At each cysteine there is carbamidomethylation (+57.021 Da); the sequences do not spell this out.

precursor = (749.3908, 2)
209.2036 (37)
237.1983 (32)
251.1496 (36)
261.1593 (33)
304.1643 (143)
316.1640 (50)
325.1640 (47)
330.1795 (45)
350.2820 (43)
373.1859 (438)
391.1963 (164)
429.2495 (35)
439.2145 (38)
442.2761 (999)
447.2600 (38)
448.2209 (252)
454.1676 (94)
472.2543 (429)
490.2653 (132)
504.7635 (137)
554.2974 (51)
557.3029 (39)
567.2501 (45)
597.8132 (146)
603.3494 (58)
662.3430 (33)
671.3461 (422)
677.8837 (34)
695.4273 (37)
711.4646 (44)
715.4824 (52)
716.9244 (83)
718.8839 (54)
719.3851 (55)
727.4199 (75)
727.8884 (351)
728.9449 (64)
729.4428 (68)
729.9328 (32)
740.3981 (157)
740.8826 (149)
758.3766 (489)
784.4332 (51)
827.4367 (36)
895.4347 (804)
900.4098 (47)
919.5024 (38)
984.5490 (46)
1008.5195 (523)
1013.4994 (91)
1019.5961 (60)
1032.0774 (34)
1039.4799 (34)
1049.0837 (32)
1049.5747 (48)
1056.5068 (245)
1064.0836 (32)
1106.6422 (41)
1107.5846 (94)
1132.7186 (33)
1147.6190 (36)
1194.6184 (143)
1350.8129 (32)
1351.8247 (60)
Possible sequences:
* (+43.01)-IFSVIHSNDPVAR | 99%
PTMs: carbamylation on the N-terminus
Precursor mass error: -4.4 ppm
Bond coverage: 8 of 12
Taxon: Homo sapiens
Measured neutral mass: 1496.767 Da
Order not fixed by the main ion series: I1-F2, P10-R13
Explained peaks: 251.1496 int IH | 304.1643 b2 | 373.1859 b3-H2O | 391.1963 b3 | 439.2145 y8-H2O^2+ | 442.2761 y4 | 447.2600 int FSVI | 448.2209 y8^2+ | 454.1676 int HSND | 472.2543 b4-H2O | 490.2653 b4 | 504.7635 y9^2+ | 554.2974 y10^2+ | 557.3029 y5 | 597.8132 y11^2+ | 603.3494 b5 | 671.3461 y6 | 740.8826 prec-NH3^2+ | 758.3766 y7 | 827.4367 b7 | 895.4347 y8 | 1008.5195 y9 | 1039.4799 b9-NH3 | 1056.5068 b9 | 1107.5846 y10 | 1194.6184 y11

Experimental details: Organism: Homo sapiens. Experimental condition: strain: BT-474; material: cultured breast cancer cells; extract: full proteome, hydrophilic strong anion exchange fractionation; fraction: 6. Digestion of the proteins employed trypsin. For these spectra the fragmentation method was HCD.